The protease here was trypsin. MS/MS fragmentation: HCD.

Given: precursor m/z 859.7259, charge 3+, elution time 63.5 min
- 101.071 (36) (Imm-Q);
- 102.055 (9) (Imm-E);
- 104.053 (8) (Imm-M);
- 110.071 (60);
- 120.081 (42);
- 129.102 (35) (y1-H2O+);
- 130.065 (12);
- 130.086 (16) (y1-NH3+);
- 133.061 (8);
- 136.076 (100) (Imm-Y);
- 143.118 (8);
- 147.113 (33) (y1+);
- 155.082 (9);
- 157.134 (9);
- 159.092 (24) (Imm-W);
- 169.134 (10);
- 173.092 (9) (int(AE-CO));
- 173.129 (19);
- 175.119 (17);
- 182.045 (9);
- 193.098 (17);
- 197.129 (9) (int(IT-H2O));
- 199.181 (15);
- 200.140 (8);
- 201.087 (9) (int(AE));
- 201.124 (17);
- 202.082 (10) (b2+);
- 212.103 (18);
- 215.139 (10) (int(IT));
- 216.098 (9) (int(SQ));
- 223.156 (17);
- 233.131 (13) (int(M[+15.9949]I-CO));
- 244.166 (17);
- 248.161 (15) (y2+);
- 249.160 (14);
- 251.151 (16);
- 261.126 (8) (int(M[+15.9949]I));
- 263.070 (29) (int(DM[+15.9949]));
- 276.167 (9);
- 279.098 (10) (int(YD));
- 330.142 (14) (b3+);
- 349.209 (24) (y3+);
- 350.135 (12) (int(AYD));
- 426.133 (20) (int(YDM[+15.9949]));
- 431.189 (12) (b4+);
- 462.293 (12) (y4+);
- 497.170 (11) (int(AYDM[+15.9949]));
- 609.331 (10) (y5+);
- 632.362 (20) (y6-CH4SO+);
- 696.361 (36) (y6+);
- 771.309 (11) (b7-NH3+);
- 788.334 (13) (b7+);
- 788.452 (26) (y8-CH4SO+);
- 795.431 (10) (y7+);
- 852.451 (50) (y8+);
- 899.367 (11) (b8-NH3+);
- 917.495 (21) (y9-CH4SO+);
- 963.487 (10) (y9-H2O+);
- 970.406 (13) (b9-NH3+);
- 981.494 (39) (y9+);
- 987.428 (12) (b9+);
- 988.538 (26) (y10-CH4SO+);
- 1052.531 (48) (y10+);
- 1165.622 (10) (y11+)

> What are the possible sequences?
1. NSQTGNWQAYDM[+15.9949]IAEGVSM[+15.9949]ITTK [almost certain, 99%]

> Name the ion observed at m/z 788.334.
That's b7+ at m/z 788.334, in other words the first 7 residues (NSQTGNW), charge 1+.